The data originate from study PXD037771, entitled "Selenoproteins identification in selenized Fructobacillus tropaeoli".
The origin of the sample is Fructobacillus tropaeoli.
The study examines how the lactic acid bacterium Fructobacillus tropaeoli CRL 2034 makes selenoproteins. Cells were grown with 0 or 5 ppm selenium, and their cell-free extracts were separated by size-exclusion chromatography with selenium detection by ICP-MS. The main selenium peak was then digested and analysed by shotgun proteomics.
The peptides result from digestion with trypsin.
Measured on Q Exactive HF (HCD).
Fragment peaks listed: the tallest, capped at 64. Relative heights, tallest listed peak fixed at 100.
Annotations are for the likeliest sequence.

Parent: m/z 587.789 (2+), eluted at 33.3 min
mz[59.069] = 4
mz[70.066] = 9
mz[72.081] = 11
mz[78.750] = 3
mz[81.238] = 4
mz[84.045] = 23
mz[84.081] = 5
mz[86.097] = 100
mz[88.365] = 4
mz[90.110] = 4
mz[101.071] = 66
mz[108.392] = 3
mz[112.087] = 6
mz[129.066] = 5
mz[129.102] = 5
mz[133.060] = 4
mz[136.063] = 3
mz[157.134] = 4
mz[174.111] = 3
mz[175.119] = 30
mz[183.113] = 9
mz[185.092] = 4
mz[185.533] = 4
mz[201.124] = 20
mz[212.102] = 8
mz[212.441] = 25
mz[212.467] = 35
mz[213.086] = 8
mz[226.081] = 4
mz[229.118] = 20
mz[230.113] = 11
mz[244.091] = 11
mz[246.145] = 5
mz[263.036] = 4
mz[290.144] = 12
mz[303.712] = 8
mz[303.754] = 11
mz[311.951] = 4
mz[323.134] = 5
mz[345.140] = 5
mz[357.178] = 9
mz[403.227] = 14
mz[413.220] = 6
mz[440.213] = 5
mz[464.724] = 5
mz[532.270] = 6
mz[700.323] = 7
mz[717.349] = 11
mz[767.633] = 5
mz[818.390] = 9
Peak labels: 84.045 (E-H2O immonium), 86.097 (L/I immonium), 101.071 (Q immonium), 112.087 (R-NH3 immonium), 175.119 (y1), 201.124 (a2), 212.102 (QT-H2O internal), 229.118 (b2), 230.113 (QT internal), 244.091 (DQ internal), 290.144 (y2), 345.140 (DQT internal), 357.178 (b3), 403.227 (y3), 440.213 (b4-H2O), 464.724 (y8-H2O²⁺), 532.270 (y4), 700.323 (y6-NH3), 717.349 (y6), 818.390 (y7)
Shortlist:
* LDQTQGELDR (confidence 0.99)
Calculated monoisotopic mass: 1173.5626 Da
Bond coverage: 7 of 9
Protein: Cysteine--tRNA ligase (cysS, A0A3F3H0W4)
Location: 314-323
Protein's organism: Fructobacillus tropaeoli
Observed mass: 1173.563 Da